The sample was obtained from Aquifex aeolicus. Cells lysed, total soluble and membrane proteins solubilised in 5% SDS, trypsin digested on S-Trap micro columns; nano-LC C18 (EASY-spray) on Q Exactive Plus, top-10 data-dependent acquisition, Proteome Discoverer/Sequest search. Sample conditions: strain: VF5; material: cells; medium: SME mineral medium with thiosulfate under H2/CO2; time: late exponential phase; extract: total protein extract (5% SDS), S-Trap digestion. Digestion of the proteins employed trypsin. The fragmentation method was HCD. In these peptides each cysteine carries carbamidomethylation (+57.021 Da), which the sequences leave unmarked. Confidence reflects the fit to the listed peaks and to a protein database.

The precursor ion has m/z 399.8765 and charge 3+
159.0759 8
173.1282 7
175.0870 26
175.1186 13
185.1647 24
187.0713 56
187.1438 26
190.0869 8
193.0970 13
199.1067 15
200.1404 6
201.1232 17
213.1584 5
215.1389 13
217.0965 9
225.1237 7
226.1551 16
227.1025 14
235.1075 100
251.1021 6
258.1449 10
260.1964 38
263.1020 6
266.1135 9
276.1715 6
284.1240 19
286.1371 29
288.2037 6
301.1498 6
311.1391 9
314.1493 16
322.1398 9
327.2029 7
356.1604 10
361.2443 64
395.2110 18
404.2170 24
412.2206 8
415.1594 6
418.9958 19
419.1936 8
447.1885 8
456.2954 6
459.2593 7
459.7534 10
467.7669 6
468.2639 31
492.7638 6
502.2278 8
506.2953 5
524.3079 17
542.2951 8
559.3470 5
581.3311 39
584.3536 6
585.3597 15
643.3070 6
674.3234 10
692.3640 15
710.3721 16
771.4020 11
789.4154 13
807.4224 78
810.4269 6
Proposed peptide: DFKPEGYTLK (confidence 0.99)
Precursor error: -0.1 ppm
Share of listed intensity explained: 67%
Bond coverage: 7 of 9
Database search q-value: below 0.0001
From protein: Rieske-I iron sulfur protein (petA, O66460)
Protein's organism: Aquifex aeolicus
Measured neutral mass: 1196.608 Da
Residues the ladder does not order: D1-F2, L9-K10
Interpreted peaks:
m/z 235.1075: a2
m/z 807.4224: y7
m/z 361.2443: y3
m/z 187.0713: EG internal
m/z 581.3311: y5
m/z 260.1964: y2
m/z 468.2639: y8^2
m/z 187.1438: TL-28 internal
m/z 404.2170: y7^2
m/z 284.1240: PEG internal
m/z 395.2110: y7-18^2
m/z 524.3079: y4
m/z 226.1551: KP internal
m/z 710.3721: y6
m/z 692.3640: y6-18
m/z 199.1067: PE-28 internal
m/z 227.1025: PE internal
m/z 215.1389: TL internal
m/z 789.4154: y7-18
m/z 459.7534: y8-17^2
m/z 674.3234: b6
m/z 266.1135: PEG-18 internal
m/z 322.1398: GYT internal
m/z 419.1936: b7^2
m/z 159.0759: EG-28 internal
m/z 412.2206: KPEG internal
m/z 447.1885: PEGY internal
m/z 459.2593: y8-18^2
m/z 276.1715: FK internal
m/z 263.1020: b2
m/z 506.2953: y4-18